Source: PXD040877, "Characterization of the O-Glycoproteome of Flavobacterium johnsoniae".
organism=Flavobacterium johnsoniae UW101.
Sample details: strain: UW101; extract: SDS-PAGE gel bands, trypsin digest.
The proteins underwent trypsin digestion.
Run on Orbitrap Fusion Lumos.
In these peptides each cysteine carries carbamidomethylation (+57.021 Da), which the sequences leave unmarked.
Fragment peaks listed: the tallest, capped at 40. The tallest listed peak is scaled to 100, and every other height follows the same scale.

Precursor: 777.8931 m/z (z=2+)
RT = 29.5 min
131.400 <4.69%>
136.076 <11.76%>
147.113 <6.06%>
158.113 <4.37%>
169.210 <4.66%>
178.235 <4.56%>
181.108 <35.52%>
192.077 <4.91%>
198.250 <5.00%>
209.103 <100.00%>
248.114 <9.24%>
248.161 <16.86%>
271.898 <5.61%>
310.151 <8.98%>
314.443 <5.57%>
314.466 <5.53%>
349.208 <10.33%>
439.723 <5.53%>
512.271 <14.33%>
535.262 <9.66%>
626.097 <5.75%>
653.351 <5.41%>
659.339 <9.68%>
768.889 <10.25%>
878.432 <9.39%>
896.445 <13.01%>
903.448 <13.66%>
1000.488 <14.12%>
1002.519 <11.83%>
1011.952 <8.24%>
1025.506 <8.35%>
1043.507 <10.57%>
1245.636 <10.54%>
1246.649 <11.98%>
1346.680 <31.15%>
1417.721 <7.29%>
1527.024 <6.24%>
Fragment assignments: 147.113 = y1; 248.161 = y2; 349.208 = y3; 512.271 = y4; 659.339 = y5; 903.448 = y7; 1002.519 = y8; 1245.636 = y11; 1346.680 = y12; 1417.721 = y13; 209.103 = b2; 310.151 = b3; 896.445 = b9; 1043.507 = b10; 535.262 = b6-H2O; 878.432 = b9-H2O; 439.723 = b9-H2O(2+); 1025.506 = b10-H2O; 181.108 = a2; 768.889 = precursor-H2O(2+); 136.076 = imm(Y); 1246.649 = y11 13C
Putative IDs: {"HATGSVVTE(+14.02)FYTTK": "strong, 90%"}
PTMs: methylation on E9
Molecular formula: C70H107N17O23
Precursor mass error: -0.6 ppm
Intensity explained: 80%
Backbone bonds with an ion: 10 of 13
Taxon: Flavobacterium johnsoniae
Order not shown by the fragments: G4-V6, T8-E9